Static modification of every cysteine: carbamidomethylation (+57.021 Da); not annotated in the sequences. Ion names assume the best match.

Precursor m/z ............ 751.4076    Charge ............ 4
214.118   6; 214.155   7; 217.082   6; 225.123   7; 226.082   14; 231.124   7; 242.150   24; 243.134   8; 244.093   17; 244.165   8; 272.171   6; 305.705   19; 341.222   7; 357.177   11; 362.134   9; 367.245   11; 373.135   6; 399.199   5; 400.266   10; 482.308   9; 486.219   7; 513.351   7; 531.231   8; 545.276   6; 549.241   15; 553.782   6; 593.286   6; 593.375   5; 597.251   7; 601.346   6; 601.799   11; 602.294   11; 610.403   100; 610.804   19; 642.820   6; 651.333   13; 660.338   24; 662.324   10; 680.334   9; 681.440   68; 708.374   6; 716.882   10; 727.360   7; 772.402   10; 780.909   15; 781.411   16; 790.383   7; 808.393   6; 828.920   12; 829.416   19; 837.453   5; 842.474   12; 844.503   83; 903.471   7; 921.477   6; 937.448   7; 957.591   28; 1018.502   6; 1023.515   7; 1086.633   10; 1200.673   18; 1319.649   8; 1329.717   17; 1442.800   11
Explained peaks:
y2: 244.165
y3: 400.266
y4: 513.351
y5: 610.403
y5++: 305.705
y6: 681.440
y6++: 341.222
y7: 844.503
y8: 957.591
y9: 1086.633
y10: 1200.673
y11: 1329.717
y12: 1442.800
y14++: 842.474
b6: 680.334
b7: 808.393
b8: 921.477
b10++: 553.782
b11++: 610.804
b12++: 660.338
b13++: 716.882
b14++: 780.909
b15++: 837.453
b18++: 1023.515
y5-NH3: 593.375
b5-H2O: 549.241
b6-H2O: 662.324
b7-H2O: 790.383
b8-H2O: 903.471
b9-NH3: 1018.502
b11-H2O++: 601.799
b11-NH3++: 602.294
b12-H2O++: 651.333
b13-NH3++: 708.374
b14-NH3++: 772.402
int NV: 214.118
int IQ-CO: 214.155
int IE-H2O: 225.123
int EN-H2O: 226.082
int IQ: 242.150
int IE: 243.134
int EN: 244.093
int IEN: 357.177
int PIR: 367.245
int ENE: 373.135
int NANV: 399.199
int IENE: 486.219
b14++ M+1: 781.411
Suggested sequence: EGDKHIQLNANVLQIENELYAPIRPK (almost certain, 99%)
Modifications: none | Molecular formula: C133H216N38O41 | Mass error: +0.9 ppm | Bond coverage: 18 of 25 | Species: Aliivibrio salmonicida

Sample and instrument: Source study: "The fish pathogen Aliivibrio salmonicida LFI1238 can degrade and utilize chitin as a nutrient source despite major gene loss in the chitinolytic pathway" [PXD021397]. Organism(s): Aliivibrio salmonicida LFI1238. Proteins were cut into peptides with trypsin. Acquired on Q Exactive with HCD.